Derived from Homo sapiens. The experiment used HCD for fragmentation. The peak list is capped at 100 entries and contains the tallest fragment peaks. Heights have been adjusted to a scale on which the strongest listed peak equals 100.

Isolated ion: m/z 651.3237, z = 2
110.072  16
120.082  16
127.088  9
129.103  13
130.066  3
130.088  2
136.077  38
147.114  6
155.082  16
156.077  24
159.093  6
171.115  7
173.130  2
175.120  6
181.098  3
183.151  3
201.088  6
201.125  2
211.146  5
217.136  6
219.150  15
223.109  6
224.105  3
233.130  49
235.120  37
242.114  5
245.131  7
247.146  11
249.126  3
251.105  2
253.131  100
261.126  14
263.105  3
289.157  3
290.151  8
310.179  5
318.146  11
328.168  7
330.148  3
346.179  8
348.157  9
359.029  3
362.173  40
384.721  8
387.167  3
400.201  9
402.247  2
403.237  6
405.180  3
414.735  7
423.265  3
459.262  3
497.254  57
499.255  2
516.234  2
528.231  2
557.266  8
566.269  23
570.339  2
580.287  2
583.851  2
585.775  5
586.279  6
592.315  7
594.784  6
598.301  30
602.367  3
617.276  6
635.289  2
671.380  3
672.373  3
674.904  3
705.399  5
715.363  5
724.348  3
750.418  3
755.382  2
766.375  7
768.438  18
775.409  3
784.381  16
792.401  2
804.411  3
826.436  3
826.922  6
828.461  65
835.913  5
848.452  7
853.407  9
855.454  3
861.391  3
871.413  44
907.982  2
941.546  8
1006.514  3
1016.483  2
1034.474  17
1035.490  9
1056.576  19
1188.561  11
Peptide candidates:
* IGPYSWTPFPH - confident
Mods: none; Precursor error: +6.7 ppm; Explained intensity: 62%; Bonds covered: 10 of 10; Protein: Protein N-terminal asparagine amidohydrolase (NTAN1, Q96AB6); Observed mass: 1300.633 Da
Identified fragments:
y2	253.131
y4	497.254
internal PY-CO	233.130
y7	871.413
Y immonium	136.077
y2-H2O	235.120
y5	598.301
y1	156.077
y9 2+	566.269
y8	1034.474
H immonium	110.072
F immonium	120.082
y6	784.381
internal GP	155.082
internal PY	261.126
y10	1188.561
internal GPY	318.146
y3	400.201
internal GP-CO	127.088
y7-H2O	853.407
internal PYS	348.157
internal TPF	346.179
y9-H2O 2+	557.266
b2	171.115
y6-H2O	766.375
internal PF	245.131
internal TPF-H2O	328.168
W immonium	159.093
internal YS-CO	223.109
internal PF-CO	217.136
y10 2+	594.784
y10-H2O 2+ iso1	586.279
y10-H2O 2+	585.775
internal PYS-H2O	330.148
internal GPYS	405.180
internal PYSWT	635.289
internal YS	251.105
y5-H2O	580.287